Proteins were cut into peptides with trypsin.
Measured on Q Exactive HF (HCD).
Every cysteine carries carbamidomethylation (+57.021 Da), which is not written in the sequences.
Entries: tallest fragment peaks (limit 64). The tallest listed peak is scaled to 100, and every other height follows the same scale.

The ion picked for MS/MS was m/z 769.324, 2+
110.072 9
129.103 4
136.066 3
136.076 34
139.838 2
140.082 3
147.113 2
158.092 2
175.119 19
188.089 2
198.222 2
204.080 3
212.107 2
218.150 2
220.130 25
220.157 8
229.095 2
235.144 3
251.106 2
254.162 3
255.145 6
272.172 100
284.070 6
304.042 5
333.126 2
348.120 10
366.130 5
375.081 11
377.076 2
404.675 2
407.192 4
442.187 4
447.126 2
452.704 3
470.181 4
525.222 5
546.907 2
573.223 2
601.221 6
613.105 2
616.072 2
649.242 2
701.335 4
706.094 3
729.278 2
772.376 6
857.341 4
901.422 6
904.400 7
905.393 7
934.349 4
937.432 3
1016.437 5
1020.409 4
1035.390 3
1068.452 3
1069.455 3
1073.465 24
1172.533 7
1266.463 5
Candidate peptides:
- CATHMQQYMDPR, probability 99%
Modifications: only the fixed ones
Chemical formula: C62H96N20O20S3
Monoisotopic mass: 1536.6272 Da
Share of listed intensity explained: 53%
Bond coverage: 8 of 11
Measured neutral mass: 1536.633 Da
Fragment assignments: 175.119 y1+ | 272.172 y2+ | 937.432 y7+ | 1068.452 y8+ | 333.126 b3+ | 470.181 b4+ | 601.221 b5+ | 729.278 b6+ | 857.341 b7+ | 1020.409 b8+ | 1266.463 b10+ | 158.092 y1-NH3+ | 254.162 y2-H2O+ | 255.145 y2-NH3+ | 204.080 a2+ | 442.187 a4+ | 525.222 int HMQQ | 110.072 immonium H | 136.076 immonium Y | 1069.455 y8+ M+1